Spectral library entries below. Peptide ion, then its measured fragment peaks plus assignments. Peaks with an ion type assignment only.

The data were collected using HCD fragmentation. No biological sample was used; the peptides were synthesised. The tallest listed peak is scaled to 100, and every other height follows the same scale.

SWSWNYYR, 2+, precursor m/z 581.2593
159.092 4 Imm-W
175.119 3 y1
246.124 46 a2
256.108 2 b2-18
274.119 38 b2
338.182 4 y2
343.140 1 b3-18
361.151 4 b3
435.698 4 y6-18^2
444.704 1 y6^2
501.245 5 y3
537.743 1 y7^2
572.254 3 prec-18^2
598.257 1 y4-17
615.289 16 y4
801.368 20 y5
870.387 3 y6-18
888.400 100 y6
Conf.: confident, 99%

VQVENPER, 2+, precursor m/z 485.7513
175.119 8 y1
200.139 6 a2
211.108 16 b2-17
228.134 40 b2
244.092 2 int(EN)
327.202 4 b3
384.188 6 y3-17
401.214 15 y3
427.212 18 y7-18^2
498.231 4 y4-17
515.257 20 y4
626.288 3 y5-18
644.300 34 y5
726.337 2 y6-17
743.368 100 y6
854.400 17 y7-17
871.427 8 y7
Conf.: confident, 99%